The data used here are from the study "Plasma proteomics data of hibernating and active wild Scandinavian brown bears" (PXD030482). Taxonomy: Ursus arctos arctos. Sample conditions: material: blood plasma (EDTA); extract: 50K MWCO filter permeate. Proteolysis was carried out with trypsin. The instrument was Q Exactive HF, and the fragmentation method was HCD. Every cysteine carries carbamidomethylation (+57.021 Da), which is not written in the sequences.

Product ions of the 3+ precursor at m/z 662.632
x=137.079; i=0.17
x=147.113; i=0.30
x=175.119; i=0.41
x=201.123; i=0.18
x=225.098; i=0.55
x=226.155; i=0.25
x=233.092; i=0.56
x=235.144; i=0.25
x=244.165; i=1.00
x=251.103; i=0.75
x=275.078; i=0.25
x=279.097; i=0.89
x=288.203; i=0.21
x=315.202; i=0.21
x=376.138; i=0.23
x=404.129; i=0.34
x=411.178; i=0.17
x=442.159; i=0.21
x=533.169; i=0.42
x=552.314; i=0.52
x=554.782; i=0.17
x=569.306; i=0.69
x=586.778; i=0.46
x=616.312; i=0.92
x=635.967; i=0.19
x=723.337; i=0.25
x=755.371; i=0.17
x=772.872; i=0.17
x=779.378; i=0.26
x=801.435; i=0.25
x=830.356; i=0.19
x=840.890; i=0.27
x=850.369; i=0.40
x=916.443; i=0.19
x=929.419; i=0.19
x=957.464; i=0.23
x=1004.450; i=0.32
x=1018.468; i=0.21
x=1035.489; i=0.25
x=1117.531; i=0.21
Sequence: YN[+0.9840]YVSWHQQYP[+15.9949]GMAPK
Confidence: 0.80
Close rivals: YN[+0.9840]YVSWHQQYPGM[+15.9949]APK [0.20]
The doubt is over which residue is modified.
Neutral mass: 1984.874 Da
Matched peaks for the first candidate:
244.165: y2
616.312: y6
279.097: b2
251.103: a2
586.778: y10++
147.113: y1
779.378: y7
1035.489: y9
226.155: y2-H2O
723.337: y12++
315.202: y3
1018.468: y9-NH3
442.159: b3
411.178: internal SWH
772.872: y13++